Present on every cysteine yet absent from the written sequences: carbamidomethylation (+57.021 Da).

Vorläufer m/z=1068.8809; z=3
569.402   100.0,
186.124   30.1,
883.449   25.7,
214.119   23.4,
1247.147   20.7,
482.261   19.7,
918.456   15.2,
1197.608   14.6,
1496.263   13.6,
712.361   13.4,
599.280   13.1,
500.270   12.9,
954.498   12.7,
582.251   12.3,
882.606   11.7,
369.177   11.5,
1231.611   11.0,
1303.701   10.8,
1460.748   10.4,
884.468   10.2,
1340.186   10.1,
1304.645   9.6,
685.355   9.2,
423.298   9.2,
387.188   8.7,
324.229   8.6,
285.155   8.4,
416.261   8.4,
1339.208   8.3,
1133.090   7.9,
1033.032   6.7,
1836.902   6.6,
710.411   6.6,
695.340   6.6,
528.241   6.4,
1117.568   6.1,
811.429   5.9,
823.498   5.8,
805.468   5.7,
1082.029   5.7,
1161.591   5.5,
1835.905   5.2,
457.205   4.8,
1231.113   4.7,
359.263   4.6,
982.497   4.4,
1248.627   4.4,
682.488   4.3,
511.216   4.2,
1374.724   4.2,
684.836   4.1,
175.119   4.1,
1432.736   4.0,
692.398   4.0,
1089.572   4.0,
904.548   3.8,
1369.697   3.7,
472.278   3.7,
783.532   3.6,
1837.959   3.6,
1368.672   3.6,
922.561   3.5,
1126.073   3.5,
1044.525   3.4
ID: NVAGDAAIVESITKPGAEIHNYAPTPGDIQR (uncertain) or NVAGDAAIVESITKPGAEIHNYAPTPGDLQR (uncertain)
These differ only by I and L, which have the same mass.
Measured neutral mass: 3203.621 Da
Annotated peaks for the leading candidate:
| m/z | ion |
|---|---|
| 175.119 | y1 |
| 186.124 | a2 |
| 214.119 | b2 |
| 285.155 | b3 |
| 416.261 | y3 |
| 457.205 | b5 |
| 511.216 | b6-NH3 |
| 528.241 | b6 |
| 582.251 | b7-NH3 |
| 599.280 | b7 |
| 684.836 | y12(2+) |
| 685.355 | y6 |
| 695.340 | b8-NH3 |
| 712.361 | b8 |
| 811.429 | b9 |
| 883.449 | y8 |
| 918.456 | y17(2+) |
| 954.498 | y9 |
| 982.497 | y18(2+) |
| 1033.032 | y19(2+) |
| 1044.525 | b21(2+) |
| 1089.572 | y20(2+) |
| 1117.568 | y10 |
| 1126.073 | b22(2+) |
| 1133.090 | y21(2+) |
| 1161.591 | b23(2+) |
| 1197.608 | y22(2+) |
| 1231.611 | y11 |
| 1247.147 | y23(2+) |
| 1303.701 | y24(2+) |
| 1339.208 | y25(2+) |
| 1368.672 | y12 |
| 1374.724 | y26(2+) |
| 1460.748 | y28(2+) |
| 1496.263 | y29(2+) |
| 1835.905 | y17 |
| 1836.902 | y17+i |

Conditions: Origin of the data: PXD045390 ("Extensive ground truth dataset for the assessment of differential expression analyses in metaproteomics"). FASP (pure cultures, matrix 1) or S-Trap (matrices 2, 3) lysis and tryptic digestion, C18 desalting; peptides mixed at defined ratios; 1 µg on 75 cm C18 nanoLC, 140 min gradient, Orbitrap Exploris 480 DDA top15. Protease for the digest: trypsin. The peptide ions were fragmented by HCD; the mass spectrometer was Orbitrap Exploris 480.